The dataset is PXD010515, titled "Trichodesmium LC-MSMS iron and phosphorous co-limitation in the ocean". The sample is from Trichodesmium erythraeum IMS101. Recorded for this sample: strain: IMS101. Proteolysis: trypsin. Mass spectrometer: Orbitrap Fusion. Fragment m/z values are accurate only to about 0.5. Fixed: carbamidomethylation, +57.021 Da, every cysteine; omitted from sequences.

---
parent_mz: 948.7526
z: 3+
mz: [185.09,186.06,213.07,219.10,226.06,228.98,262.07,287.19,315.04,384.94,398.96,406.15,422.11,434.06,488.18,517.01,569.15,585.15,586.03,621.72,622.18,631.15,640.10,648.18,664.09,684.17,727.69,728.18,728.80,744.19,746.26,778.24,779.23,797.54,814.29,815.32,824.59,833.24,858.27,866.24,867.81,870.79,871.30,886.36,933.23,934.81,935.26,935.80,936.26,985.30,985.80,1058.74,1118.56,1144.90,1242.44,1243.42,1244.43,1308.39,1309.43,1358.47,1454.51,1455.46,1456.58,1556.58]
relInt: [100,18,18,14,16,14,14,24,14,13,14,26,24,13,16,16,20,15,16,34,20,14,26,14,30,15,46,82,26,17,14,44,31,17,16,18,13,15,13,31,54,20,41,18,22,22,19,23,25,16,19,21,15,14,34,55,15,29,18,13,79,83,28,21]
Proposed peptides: {"VIDDDGNFVENATPDGYRPEAFCDK": "99%"}
Modifications: only the fixed ones | Chemical formula: C122H178N32O45S | Monoisotopic mass: 2843.2345 Da | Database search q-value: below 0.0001 | Protein's organism: Trichodesmium erythraeum
Peak annotations: 262.07: y2; 422.11: y3; 569.15: y4; 640.10: y5; 866.24: y7; 1242.44: y10; 621.72: y10^2+; 1454.51: y12; 728.18: y12^2+; 778.24: y13^2+; 814.29: y14^2+; 871.30: y15^2+; 935.80: y16^2+; 985.30: y17^2+; 1058.74: y18^2+; 213.07: b2; 858.27: b8-H2O; 185.09: a2; 744.19: b14^2+ or y19^3+; 1455.46: y12 M+1